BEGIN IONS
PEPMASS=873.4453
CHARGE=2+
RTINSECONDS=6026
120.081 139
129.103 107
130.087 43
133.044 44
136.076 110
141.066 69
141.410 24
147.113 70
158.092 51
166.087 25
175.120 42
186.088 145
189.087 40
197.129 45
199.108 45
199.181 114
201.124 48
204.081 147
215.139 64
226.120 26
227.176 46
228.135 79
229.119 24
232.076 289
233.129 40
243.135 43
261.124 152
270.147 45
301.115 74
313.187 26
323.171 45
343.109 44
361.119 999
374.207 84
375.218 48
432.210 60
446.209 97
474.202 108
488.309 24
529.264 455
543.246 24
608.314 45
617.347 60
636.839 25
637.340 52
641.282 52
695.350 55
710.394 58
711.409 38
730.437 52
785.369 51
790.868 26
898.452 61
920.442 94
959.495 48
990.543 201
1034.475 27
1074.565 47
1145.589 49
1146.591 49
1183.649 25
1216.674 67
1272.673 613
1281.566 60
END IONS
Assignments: [(147.113, "y1"), (488.309, "y4"), (617.347, "y5"), (730.437, "y6"), (1074.565, "y9"), (1272.673, "y11"), (636.839, "y11 2+"), (232.076, "b2"), (361.119, "b3"), (474.202, "b4"), (129.103, "y1-H2O"), (130.087, "y1-NH3"), (343.109, "b3-H2O"), (133.044, "a1"), (204.081, "a2"), (446.209, "a4"), (199.108, "internal PT"), (199.181, "internal II-CO"), (201.124, "internal DL-CO"), (215.139, "internal EI-CO"), (227.176, "internal II"), (229.119, "internal DL"), (243.135, "internal EI"), (543.246, "internal PTTQD")]
Putative IDs:
1. C[Carbamidomethyl]AEIPTTQDLEIIDK [0.99]
Modified residues: carbamidomethylation on C1
Molecular formula: C74H124N18O28S
Precursor mass error: +11.9 ppm
Source protein: Importin N-terminal domain-containing protein (NEMVEDRAFT_v1g182805, A7RWP4)
Species: Nematostella vectensis
Neutral mass: 1744.876 Da
Termini: one end was not made by the enzyme
Order not fixed by the main ion series: C1-A2, P5-T6, T7-D9, I12-D14

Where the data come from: Biological source: Nematostella vectensis. Proteolysis: trypsin. MS instrument: Q Exactive | fragmentation: HCD.